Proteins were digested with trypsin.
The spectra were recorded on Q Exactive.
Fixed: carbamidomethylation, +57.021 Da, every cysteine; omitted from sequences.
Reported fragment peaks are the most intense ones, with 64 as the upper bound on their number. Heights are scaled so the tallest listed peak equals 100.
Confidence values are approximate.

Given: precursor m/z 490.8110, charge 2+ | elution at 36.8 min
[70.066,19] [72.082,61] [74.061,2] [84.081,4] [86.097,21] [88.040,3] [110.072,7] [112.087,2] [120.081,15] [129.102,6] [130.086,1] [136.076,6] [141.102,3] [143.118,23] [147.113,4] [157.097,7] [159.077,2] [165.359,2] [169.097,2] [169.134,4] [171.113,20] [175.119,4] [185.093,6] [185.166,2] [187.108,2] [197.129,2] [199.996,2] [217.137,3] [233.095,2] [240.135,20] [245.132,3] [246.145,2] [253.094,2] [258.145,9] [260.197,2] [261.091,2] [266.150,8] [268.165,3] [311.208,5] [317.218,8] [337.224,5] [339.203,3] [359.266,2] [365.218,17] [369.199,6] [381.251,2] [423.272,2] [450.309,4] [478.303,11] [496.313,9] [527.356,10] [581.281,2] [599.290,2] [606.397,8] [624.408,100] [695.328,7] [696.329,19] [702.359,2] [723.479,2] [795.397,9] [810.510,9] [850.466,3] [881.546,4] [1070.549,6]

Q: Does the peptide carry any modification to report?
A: No.

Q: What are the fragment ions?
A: P immonium (70.066), V immonium (72.082), K-NH3 immonium (84.081), L/I immonium (86.097), y1-H2O (129.102), y1-NH3 (130.086), PA-CO internal (141.102), a2 (143.118), y1 (147.113), AS internal (159.077), PA internal (169.097), VP-CO internal (169.134), b2 (171.113), SV internal (187.108), VP internal (197.129), b3-H2O (240.135), b3 (258.145), y2 (260.197), PPA internal (266.150), PAV internal (268.165), b4-H2O (339.203), y3 (359.266), VPPA internal (365.218), PAVL internal (381.251), PPAVL internal (478.303), y5 (527.356), y6 (624.408), y7 (723.479), y8 (810.510), y9 (881.546)

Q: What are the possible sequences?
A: VASVPPAVLK (confidence 99%)
Likely co-fragmented peptide: AFHDTGFDGYIRPDHGR [z=4] - y1 (175.119), y3 (369.199), y5 (581.281), y7 (850.466), y9 (1070.549)